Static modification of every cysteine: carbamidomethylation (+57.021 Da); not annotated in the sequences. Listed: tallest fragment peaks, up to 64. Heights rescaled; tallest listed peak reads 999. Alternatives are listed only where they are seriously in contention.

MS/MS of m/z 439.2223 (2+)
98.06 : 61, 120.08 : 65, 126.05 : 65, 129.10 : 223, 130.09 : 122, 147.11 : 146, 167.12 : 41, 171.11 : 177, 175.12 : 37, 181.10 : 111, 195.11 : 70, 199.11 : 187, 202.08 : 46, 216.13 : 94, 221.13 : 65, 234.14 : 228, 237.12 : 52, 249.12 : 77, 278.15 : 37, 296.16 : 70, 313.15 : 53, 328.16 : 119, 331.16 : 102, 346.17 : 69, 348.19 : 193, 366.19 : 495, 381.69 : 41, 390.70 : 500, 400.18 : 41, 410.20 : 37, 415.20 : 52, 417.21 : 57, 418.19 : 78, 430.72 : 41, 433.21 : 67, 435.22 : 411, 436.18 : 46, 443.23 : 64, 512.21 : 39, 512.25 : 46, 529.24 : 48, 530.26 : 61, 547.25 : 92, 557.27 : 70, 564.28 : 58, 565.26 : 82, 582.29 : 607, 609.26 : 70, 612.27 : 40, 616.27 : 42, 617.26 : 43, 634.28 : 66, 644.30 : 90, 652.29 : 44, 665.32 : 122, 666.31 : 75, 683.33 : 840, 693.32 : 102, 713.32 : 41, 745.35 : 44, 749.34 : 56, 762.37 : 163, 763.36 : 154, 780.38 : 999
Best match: PPTFSNSK (confidence 99%)
PTMs: none; Molecular formula: C39H60N10O13; Calculated monoisotopic mass: 876.4341 Da; Mass error: -4.7 ppm; Termini: one end was not made by the enzyme
Explained peaks:
98.06 : 61 ?, 120.08 : 65 immonium F, 126.05 : 65 ?, 129.10 : 223 y1-H2O, 130.09 : 122 y1-NH3, 147.11 : 146 y1, 167.12 : 41 a2, 171.11 : 177 int PT-CO, 175.12 : 37 ?, 181.10 : 111 int PT-H2O, 195.11 : 70 b2, 199.11 : 187 int PT, 202.08 : 46 int SN, 216.13 : 94 y2-H2O, 221.13 : 65 int TF-CO, 234.14 : 228 y2, 237.12 : 52 ?, 249.12 : 77 int TF, 278.15 : 37 b3-H2O, 296.16 : 70 b3, 313.15 : 53 ?, 328.16 : 119 int PTF-H2O, 331.16 : 102 y3-NH3, 346.17 : 69 int PTF, 348.19 : 193 y3, 366.19 : 495 ?, 381.69 : 41 y7-H2O 2+, 390.70 : 500 y7 2+, 400.18 : 41 ?, 410.20 : 37 ?, 415.20 : 52 ?, 417.21 : 57 y4-H2O, 418.19 : 78 y4-NH3, 430.72 : 41 ?, 433.21 : 67 int PTFS, 435.22 : 411 y4, 436.18 : 46 int FSNS, 443.23 : 64 b4, 512.21 : 39 ?, 512.25 : 46 b5-H2O, 529.24 : 48 ?, 530.26 : 61 b5, 547.25 : 92 int PTFSN, 557.27 : 70 ?, 564.28 : 58 y5-H2O, 565.26 : 82 y5-NH3, 582.29 : 607 y5, 609.26 : 70 ?, 612.27 : 40 ?, 616.27 : 42 ?, 617.26 : 43 ?, 634.28 : 66 int PTFSNS, 644.30 : 90 b6, 652.29 : 44 ?, 665.32 : 122 y6-H2O, 666.31 : 75 y6-NH3, 683.33 : 840 y6, 693.32 : 102 ?, 713.32 : 41 b7-H2O, 745.35 : 44 ?, 749.34 : 56 ?, 762.37 : 163 y7-H2O, 763.36 : 154 y7-NH3, 780.38 : 999 y7

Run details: The enzyme used for digestion was trypsin. The spectra come from Orbitrap Fusion Lumos, and fragmentation was by HCD.